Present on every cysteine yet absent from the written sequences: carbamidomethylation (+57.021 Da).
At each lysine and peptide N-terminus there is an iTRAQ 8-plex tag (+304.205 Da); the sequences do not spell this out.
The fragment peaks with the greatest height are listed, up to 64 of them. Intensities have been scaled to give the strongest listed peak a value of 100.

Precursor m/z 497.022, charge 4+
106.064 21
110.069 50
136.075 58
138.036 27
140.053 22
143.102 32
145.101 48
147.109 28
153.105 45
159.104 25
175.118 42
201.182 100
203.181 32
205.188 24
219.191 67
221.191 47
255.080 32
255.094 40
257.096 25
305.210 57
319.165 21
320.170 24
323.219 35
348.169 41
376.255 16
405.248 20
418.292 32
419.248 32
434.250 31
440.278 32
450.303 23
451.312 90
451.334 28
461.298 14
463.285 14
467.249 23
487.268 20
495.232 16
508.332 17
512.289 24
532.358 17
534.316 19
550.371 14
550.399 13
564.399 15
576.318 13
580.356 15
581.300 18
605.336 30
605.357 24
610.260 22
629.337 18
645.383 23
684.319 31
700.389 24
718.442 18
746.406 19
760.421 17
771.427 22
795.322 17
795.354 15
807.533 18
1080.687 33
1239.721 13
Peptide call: ASRVPERCGCGK
Confidence: fair
Neutral mass: 1984.059 Da
Identified fragments: intact tag 305.210; y1 451.312; y2 508.332; b4 718.442

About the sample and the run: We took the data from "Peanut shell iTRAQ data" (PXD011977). The sample was sourced from Arachis hypogaea. iTRAQ-labelled peptides pooled, fractionated by high-pH (pH 9.8) reversed-phase HPLC on a Prominence system, fractions analysed on a TripleTOF 5600. For digestion, trypsin was used. Spectra from TripleTOF 5600.